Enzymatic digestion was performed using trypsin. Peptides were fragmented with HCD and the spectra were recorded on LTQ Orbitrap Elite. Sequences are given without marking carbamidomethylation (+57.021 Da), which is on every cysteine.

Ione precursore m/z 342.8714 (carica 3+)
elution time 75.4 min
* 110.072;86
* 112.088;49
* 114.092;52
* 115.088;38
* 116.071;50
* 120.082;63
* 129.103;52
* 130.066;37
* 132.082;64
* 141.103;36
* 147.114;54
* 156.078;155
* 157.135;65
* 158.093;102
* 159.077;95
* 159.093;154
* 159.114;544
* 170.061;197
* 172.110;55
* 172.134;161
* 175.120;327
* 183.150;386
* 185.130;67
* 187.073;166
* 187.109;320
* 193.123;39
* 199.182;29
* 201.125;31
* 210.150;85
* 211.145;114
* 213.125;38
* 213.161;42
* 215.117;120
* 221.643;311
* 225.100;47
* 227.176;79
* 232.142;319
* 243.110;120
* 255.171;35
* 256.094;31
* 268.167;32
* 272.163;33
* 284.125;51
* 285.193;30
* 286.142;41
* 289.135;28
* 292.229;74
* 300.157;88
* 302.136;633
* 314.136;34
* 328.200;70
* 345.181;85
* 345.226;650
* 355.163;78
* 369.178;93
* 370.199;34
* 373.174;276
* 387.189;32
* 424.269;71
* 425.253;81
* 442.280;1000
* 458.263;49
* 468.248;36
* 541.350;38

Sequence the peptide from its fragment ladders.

The 3+ precursor at m/z 342.8714 corresponds to a neutral mass of 1025.592 Da.

y ladder, read from the C-terminal end, beginning with water plus a proton (19.018):
y1 175.120: +156.102 = R
y2 232.142: +57.022 = G
y3 345.226: +113.084 = L/I
y4 442.280: +97.054 = P
y5 541.350: +99.070 = V
Between the last y ion and the whole peptide (MH+): 485.25 = a stretch that the mass alone does not identify

b-ion ladder, read starting at the N-terminus, from a single proton (1.007):
b2 187.109: +186.102 = a gap consistent with S + V
b3 302.136: +115.027 = D
b4 373.174: +71.038 = A

Given the precursor mass, the b ion at 373.174 and the y ion at 541.350 break bonds that are 113.08 apart: L/I

So far the sequence reads {186.102}DALVPLGR, with masses in place of the unread parts. Mass does not tell L from I, so L stands for either.

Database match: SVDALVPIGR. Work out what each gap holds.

SV weighs 186.100, for the gap of 186.102.
Peptide mass: 1025.587 Da (calculated).

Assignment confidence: near certain
Peak identities: 112.09 = R-NH3 immonium | 157.14 = internal AL-CO | 158.09 = y(1)-NH3 | 159.08 = internal DA-CO | 159.11 = a(2) | 175.12 = y(1) | 183.15 = internal PI-CO | 185.13 = internal AL | 187.07 = internal DA | 187.11 = b(2) | 211.15 = internal PI | 213.16 = internal LV | 215.12 = y(2)-NH3 | 221.64 = y(4) 2+ | 232.14 = y(2) | 268.17 = internal PIG | 284.13 = b(3)-H2O | 286.14 = internal VDA | 300.16 = internal DAL | 302.14 = b(3) | 328.20 = y(3)-NH3 | 345.18 = a(4) | 345.23 = y(3) | 355.16 = b(4)-H2O | 373.17 = b(4) | 424.27 = y(4)-H2O | 425.25 = y(4)-NH3 | 442.28 = y(4) | 468.25 = b(5)-H2O | 541.35 = y(5)